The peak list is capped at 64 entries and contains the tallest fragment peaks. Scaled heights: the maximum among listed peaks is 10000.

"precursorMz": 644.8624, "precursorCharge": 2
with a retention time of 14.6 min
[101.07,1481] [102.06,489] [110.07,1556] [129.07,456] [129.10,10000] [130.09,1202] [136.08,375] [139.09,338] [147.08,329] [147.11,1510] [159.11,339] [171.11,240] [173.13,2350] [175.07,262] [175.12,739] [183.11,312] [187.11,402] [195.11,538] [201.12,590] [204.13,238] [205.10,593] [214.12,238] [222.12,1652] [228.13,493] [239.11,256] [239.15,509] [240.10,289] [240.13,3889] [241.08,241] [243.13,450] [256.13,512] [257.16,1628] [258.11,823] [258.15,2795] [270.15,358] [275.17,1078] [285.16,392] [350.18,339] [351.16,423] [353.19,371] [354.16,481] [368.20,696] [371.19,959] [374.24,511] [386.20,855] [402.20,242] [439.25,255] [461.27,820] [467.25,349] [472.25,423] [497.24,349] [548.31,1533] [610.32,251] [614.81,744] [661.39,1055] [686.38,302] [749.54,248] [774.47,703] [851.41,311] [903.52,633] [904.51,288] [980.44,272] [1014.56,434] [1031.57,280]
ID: EKQELLSSVQK, 0.99
Modifications: none
Intensity explained: 62%
Bonds covered: 9 of 10
From protein: Multifunctional protein URA2 (URA2, P07259)
Protein positions: 1372-1382
Residues whose order the peaks leave open: E1-K2
Matched peaks:
* 147.11 = y(1) +K
* 275.17 = y(2) +Q
* 374.24 = y(3) +V
* 461.27 = y(4) +S
* 548.31 = y(5) +S
* 661.39 = y(6) +L
* 774.47 = y(7) +L
* 903.52 = y(8) +E
* 1031.57 = y(9) +Q
* 258.15 = b(2) +EK
* 386.20 = b(3) +Q
* 1014.56 = b(9)
* 129.10 = y(1)-H2O
* 130.09 = y(1)-NH3
* 257.16 = y(2)-H2O
* 240.13 = b(2)-H2O
* 368.20 = b(3)-H2O
* 497.24 = b(4)-H2O
* 610.32 = b(5)-H2O
* 102.06 = a(1)
* 353.19 = QEL-H2O internal
* 371.19 = QEL internal
* 402.20 = SSVQ internal
* 101.07 = immonium Q

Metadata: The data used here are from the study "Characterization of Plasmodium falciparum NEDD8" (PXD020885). This one is from Saccharomyces cerevisiae. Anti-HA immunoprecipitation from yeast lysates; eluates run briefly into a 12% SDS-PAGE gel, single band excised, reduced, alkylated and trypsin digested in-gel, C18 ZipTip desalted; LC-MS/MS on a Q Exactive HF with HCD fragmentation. Experimental condition: strain: BY4741; material: anti-HA immunoprecipitate of cell lysate; genotype: rub1 deletion expressing HA-tagged P. falciparum NEDD8; treatment: anti-HA immunoprecipitation; medium: YPD; extract: in-gel tryptic digest. For digestion, trypsin was used. Spectra were recorded on Q Exactive HF using HCD fragmentation.